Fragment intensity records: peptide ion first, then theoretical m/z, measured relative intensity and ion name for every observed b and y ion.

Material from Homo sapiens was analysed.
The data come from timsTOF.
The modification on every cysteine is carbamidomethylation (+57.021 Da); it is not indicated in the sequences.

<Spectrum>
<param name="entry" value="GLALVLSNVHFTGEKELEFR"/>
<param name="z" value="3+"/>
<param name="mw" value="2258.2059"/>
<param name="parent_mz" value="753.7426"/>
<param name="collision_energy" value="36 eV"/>
<productMz>322.1874 355.2340 454.3024 564.3140 567.3865 628.3195 693.3566 696.8489 746.3832 803.4046 821.4516 846.9207 867.5298 903.4626 952.9969 1004.5887 1009.5389 1045.0575 1108.5634 1255.6317</productMz>
<relInt>367 643 525 350 350 581 390 999 677 536 254 660 350 835 260 491 768 310 372 62</relInt>
<ann>"y2" "b4" "b5" "y4" "b6" "y10²⁺" "y5" "y11²⁺" "y12²⁺" "y13²⁺" "y6" "y14²⁺" "b9" "y15²⁺" "y16²⁺" "b10" "y17²⁺" "y18²⁺" "y9" "y10"</ann>
</Spectrum>

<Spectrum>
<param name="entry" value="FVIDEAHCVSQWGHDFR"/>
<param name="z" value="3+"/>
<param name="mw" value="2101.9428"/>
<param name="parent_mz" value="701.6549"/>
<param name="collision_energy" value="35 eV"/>
<productMz>322.1874 360.2282 437.2143 475.2551 536.2501 574.2732 631.2947 675.3348 714.8149 750.3335 814.8548 817.3740 872.3682 928.9103 945.4326 972.4244 978.4445 1032.4646 1131.5330 1158.5248</productMz>
<relInt>819 582 589 899 165 474 431 439 899 999 546 453 791 137 216 374 575 331 316 259</relInt>
<ann>"y2" "b3" "y3" "b4" "b9²⁺" "y4" "y5" "b6" "y11²⁺" "y12²⁺" "y13²⁺" "y6" "y14²⁺" "y15²⁺" "y7" "b8" "y16²⁺" "y8" "y9" "b10"</ann>
</Spectrum>

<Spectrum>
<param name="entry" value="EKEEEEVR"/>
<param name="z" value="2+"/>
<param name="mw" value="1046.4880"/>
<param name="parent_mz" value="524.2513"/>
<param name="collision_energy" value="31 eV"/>
<productMz>387.1874 403.2299 532.2725 645.2726 661.3151 774.3152 790.3577</productMz>
<relInt>261 999 655 280 881 394 295</relInt>
<ann>"b3" "y3" "y4" "b5" "y5" "b6" "y6"</ann>
</Spectrum>

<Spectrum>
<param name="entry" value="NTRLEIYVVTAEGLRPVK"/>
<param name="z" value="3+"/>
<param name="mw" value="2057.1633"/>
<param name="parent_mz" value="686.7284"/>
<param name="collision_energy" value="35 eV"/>
<productMz>343.2340 435.2638 485.7876 495.2744 499.3351 535.3218 544.8086 612.4191 614.3256 630.8510 669.4406 695.3723 727.4097 798.4832 869.5203 890.4730 956.5362 970.5680 972.5675 989.5414 1069.6365 1168.7048 1189.6576</productMz>
<relInt>312 240 647 324 106 631 352 452 190 458 670 240 625 564 407 999 764 659 346 603 586 145 340</relInt>
<ann>"y3" "y8²⁺" "y9²⁺" "b8²⁺" "y4" "y10²⁺" "b9²⁺" "y5" "b5" "b11²⁺" "y6" "b12²⁺" "b6" "y7" "y8" "b7" "b17²⁺" "y9" "y17²⁺" "b8" "y10" "y11" "b10"</ann>
</Spectrum>

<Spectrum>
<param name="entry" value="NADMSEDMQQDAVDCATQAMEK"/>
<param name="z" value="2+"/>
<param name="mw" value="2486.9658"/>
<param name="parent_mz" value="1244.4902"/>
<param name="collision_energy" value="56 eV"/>
<productMz>276.1554 301.1143 407.1959 432.1548 478.2330 519.1868 606.2916 648.2294 707.3392 763.2563 778.3763 938.4070 1022.3553 1053.4340 1150.4139 1152.5023 1223.5394 1336.4780 1338.5664</productMz>
<relInt>602 411 262 638 999 446 879 836 545 638 957 227 213 397 170 269 383 135 283</relInt>
<ann>"y2" "b3" "y3" "b4" "y4" "b5" "y5" "b6" "y6" "b7" "y7" "y8" "b9" "y9" "b10" "y10" "y11" "b12" "y12"</ann>
</Spectrum>

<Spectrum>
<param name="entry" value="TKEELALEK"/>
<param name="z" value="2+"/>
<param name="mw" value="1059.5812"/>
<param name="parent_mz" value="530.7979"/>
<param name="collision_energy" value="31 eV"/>
<productMz>230.1499 276.1554 359.1925 389.2395 460.2766 488.2351 573.3607 601.3192 672.3563 702.4033 785.4404 831.4458 914.4829 959.5408</productMz>
<relInt>288 322 480 526 835 569 696 186 250 609 148 999 158 192</relInt>
<ann>"b2" "y2" "b3" "y3" "y4" "b4" "y5" "b5" "b6" "y6" "b7" "y7" "b8" "y8"</ann>
</Spectrum>

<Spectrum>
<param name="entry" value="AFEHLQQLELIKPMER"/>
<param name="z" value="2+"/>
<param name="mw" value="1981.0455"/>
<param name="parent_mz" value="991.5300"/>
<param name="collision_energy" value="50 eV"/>
<productMz>485.2143 532.2548 598.2984 660.3497 726.3569 773.4338 854.4155 886.5179 1015.5605 1209.6262 1384.7617 1497.8457</productMz>
<relInt>685 999 929 511 128 453 546 337 116 569 488 372</relInt>
<ann>"b4" "y4" "b5" "y5" "b6" "y6" "b7" "y7" "y8" "b10" "y11" "y12"</ann>
</Spectrum>

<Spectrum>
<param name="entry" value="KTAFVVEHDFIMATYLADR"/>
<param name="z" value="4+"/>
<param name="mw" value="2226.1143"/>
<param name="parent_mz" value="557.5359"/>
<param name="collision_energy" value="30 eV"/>
<productMz>361.1830 448.2554 456.7505 474.2671 514.2640 587.7982 637.3304 644.3402 738.3781 775.4349 809.4152 940.4557 1287.6732</productMz>
<relInt>661 566 470 881 433 551 999 727 330 316 294 345 73</relInt>
<ann>"y3" "b4" "b8²⁺" "y4" "b9²⁺" "b10²⁺" "y5" "b11²⁺" "y6" "b7" "y7" "y8" "b11"</ann>
</Spectrum>

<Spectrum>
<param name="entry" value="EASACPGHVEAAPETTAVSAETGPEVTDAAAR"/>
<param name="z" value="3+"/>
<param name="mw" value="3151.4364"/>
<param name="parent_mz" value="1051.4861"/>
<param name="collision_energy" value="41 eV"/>
<productMz>388.2303 493.7487 519.1868 604.3049 608.7938 644.3124 687.8284 703.3734 754.3278 840.3701 889.9044 909.3883 929.4687 933.4203 986.4902 986.9766 1033.4602 1038.4309 1083.9840 1087.5378 1112.4948 1180.5051 1216.5804 1287.6176 1374.6495</productMz>
<relInt>959 976 684 739 385 850 354 291 645 330 362 393 440 999 858 401 983 440 621 472 606 330 472 299 157</relInt>
<ann>"y4" "y10²⁺" "b5" "y6" "y12²⁺" "y13²⁺" "y14²⁺" "y7" "b15²⁺" "b17²⁺" "b18²⁺" "b9" "y9" "b19²⁺" "y10" "y20²⁺" "b21²⁺" "b10" "b22²⁺" "y11" "b23²⁺" "b12" "y12" "y13" "y14"</ann>
</Spectrum>